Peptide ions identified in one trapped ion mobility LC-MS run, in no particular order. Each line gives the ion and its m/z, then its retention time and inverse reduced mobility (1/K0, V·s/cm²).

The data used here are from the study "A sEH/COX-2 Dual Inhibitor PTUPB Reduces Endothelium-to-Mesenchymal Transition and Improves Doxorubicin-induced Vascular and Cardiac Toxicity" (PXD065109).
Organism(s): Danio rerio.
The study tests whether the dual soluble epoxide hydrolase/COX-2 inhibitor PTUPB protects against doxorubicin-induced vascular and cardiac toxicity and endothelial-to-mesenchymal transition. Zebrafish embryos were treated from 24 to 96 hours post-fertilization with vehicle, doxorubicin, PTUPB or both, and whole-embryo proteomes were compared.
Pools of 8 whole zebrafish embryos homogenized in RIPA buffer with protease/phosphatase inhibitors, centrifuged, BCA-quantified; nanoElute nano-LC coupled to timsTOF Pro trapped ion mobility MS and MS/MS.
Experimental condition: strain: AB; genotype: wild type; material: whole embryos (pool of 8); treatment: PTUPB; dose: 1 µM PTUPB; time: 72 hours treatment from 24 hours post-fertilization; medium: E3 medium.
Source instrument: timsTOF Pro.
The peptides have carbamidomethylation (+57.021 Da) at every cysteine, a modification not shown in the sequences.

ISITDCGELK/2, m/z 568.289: 51.3 min, 1/K0 0.854
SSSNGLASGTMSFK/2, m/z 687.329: 51.8 min, 1/K0 0.940
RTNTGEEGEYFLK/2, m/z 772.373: 30.0 min, 1/K0 0.987
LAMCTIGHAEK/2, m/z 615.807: 26.2 min, 1/K0 0.921
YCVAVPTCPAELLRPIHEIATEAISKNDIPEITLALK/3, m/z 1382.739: 69.2 min, 1/K0 1.235